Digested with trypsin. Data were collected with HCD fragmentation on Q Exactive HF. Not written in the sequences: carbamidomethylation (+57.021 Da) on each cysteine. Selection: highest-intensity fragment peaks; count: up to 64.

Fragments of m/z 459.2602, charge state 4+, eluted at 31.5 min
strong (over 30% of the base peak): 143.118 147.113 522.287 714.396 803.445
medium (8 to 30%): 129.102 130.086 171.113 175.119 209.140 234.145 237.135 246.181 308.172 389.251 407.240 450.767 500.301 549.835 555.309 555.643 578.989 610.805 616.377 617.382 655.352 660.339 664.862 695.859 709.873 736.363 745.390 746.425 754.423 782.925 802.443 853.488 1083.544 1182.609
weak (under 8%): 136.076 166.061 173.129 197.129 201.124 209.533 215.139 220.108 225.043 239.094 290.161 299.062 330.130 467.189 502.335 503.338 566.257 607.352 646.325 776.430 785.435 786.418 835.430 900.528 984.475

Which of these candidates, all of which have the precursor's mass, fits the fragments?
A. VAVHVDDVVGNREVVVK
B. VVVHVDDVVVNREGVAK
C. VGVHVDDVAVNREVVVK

Option A. The b and y ions that match come to 20 for A, 2 for B and 6 for C.

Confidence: 99%
Peak annotations: 147.113 = y(1), 246.181 = y(2), 173.129 = y(3)^2, 900.528 = y(8), 450.767 = y(8)^2, 500.301 = y(9)^2, 549.835 = y(10)^2, 607.352 = y(11)^2, 664.862 = y(12)^2, 714.396 = y(13)^2, 782.925 = y(14)^2, 522.287 = y(14)^3, 555.309 = y(15)^3, 578.989 = y(16)^3, 171.113 = b(2), 407.240 = b(4), 736.363 = b(7), 835.430 = b(8), 695.859 = b(13)^2, 745.390 = b(14)^2, 129.102 = y(1)-H2O, 130.086 = y(1)-NH3, 786.418 = b(15)-NH3^2, 143.118 = a(2), 209.140 = int. VH-CO, 237.135 = int. VH, 308.172 = int. AVH, 330.130 = int. VDD, 467.189 = int. HVDD, 555.643 = y(15)^3 isotope
Probably mixed in: IGENLTIR/2 at m/z 458.27, with 175.119 = y(1), 389.251 = y(3), 502.335 = y(4), 616.377 = y(5), 802.443 = y(7)